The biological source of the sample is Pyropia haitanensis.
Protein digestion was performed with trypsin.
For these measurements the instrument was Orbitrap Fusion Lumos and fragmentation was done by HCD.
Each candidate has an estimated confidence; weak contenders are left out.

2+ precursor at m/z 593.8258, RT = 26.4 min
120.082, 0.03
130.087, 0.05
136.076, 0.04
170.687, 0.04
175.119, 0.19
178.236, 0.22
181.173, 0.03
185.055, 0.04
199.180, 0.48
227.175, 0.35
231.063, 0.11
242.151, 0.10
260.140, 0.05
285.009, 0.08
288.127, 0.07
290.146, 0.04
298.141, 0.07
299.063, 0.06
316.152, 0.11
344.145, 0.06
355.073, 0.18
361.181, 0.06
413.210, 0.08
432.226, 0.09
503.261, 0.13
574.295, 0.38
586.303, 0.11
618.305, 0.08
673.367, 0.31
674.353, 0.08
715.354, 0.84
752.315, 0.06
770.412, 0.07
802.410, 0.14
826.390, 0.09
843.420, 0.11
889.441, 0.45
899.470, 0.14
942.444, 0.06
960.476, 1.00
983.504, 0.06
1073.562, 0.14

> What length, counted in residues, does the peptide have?
12 amino acid residues.

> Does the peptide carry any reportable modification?
No, there is none to report.

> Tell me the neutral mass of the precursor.
1185.637 Da, the result of (m/z minus 1.00728) times 2.

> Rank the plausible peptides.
{"ILASEVAAAADR": "99%"}

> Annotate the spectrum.
175.119 y1 | 290.146 y2 | 361.181 y3 | 432.226 y4 | 503.261 y5 | 574.295 y6 | 673.367 y7 | 802.410 y8 | 889.441 y9 | 960.476 y10 | 1073.562 y11 | 227.175 b2 | 199.180 a2 | 242.151 int VAA | 298.141 int SEV-H2O | 316.152 int SEV

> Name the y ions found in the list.
y1, y2, y3, y4, y5, y6, y7, y8, y9, y10 and y11.

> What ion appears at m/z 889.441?
Peak m/z 889.441 -> y9: the last 9 residues (SEVAAAADR), charge 1+.

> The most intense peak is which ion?
The annotation at m/z 960.476 is y10, which stands for the last 10 residues (ASEVAAAADR), charge 1+.